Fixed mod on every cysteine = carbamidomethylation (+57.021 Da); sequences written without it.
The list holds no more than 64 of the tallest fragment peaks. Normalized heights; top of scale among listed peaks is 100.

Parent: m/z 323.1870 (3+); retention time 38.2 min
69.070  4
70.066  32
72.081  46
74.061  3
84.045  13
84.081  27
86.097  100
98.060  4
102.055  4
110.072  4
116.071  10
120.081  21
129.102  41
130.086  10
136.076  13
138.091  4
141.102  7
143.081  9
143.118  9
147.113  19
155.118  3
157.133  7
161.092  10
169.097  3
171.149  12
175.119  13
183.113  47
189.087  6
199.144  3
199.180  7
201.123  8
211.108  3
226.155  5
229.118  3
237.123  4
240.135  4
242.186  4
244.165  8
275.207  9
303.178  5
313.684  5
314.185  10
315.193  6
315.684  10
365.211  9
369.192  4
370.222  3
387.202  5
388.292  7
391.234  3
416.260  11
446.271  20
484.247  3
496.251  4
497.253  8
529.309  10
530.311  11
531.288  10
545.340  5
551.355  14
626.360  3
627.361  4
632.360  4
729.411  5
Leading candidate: EVSTYIKK (99%)
Molecular formula: C44H74N10O14; Calculated mass: 966.5386 Da; Error: +0.6 ppm; Precursor neutral mass: 966.539 Da
Peak labels:
m/z 147.113: y(1)
m/z 74.061: y(1)²⁺
m/z 275.207: y(2)
m/z 388.292: y(3)
m/z 551.355: y(4)
m/z 370.222: y(6)²⁺
m/z 229.118: b(2)
m/z 129.102: y(1)-H2O
m/z 130.086: y(1)-NH3
m/z 211.108: b(2)-H2O
m/z 102.055: a(1)
m/z 201.123: a(2)
m/z 72.081: imm(V)
m/z 84.045: imm(E-H2O)
m/z 84.081: imm(K-NH3)
m/z 86.097: imm(L/I)
m/z 136.076: imm(Y)

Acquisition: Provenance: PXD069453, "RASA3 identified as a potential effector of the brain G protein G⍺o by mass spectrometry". Sample: Mus musculus. Recorded for this sample: material: whole brain lysate immunoprecipitate; treatment: anti-Gαo IP, GDP; dose: 100 µM nucleotide; extract: gel plug in-gel tryptic digest. The protein sample was treated with trypsin for digestion. Acquired on Q Exactive Plus with HCD.